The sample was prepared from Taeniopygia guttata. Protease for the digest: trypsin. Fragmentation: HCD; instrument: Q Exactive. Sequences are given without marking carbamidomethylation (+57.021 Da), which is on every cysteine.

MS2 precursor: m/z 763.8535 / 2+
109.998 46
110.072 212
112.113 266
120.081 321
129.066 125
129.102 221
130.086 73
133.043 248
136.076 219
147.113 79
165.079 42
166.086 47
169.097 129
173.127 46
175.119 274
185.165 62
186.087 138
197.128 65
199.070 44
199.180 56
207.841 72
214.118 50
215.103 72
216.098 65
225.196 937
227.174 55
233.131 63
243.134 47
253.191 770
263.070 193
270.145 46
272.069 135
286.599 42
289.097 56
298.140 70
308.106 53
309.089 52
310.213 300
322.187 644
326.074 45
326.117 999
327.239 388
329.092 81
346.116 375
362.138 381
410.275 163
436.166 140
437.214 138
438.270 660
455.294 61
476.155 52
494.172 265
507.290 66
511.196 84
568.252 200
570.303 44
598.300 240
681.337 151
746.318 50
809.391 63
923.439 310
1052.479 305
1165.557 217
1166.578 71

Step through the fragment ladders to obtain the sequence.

The neutral mass of the precursor (m/z 763.8535, 2+) is 1525.692 Da.

y series, C-terminal residue first, counted from water plus a proton (19.018):
y1 175.119: +156.101 = R
y2 322.187: +147.068 = F
y3 437.214: +115.027 = D
y4 568.252: +131.038 = M
y5 681.337: +113.085 = L/I
y6 809.391: +128.054 = Q
y7 923.439: +114.048 = N
y8 1052.479: +129.040 = E
y9 1165.557: +113.078 = L/I
The last y ion falls 361.14 short of MH+, which corresponds to an unresolved gap

b ions, from the N-terminus, starting at a proton (1.007):
b2 215.103: +214.096 = a gap (could be D + V, in either order)
b3 362.138: +147.035 = M(+15.99)

Reading, N- to C-terminus: [gap 214.096]M[Oxidation]LENQLMDFR (unresolved stretches are given as masses). L stands for leucine or isoleucine, which have the same mass.

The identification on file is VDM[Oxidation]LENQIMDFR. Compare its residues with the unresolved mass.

214.096: VD, 214.095 by calculation
Calculated mass 1525.691 Da; observed 1525.692 Da.

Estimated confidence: very high
Explained peaks: y1 +R at 175.119, y2 +F at 322.187, y3 +D at 437.214, y4 +M at 568.252, y5 +I at 681.337, y6 +Q at 809.391, y7 +N at 923.439, y8 +E at 1052.479, y9 +L at 1165.557, b2 +VD at 215.103, b3 +M[Oxidation] at 362.138, b3-CH4SO at 298.140, F immonium at 120.081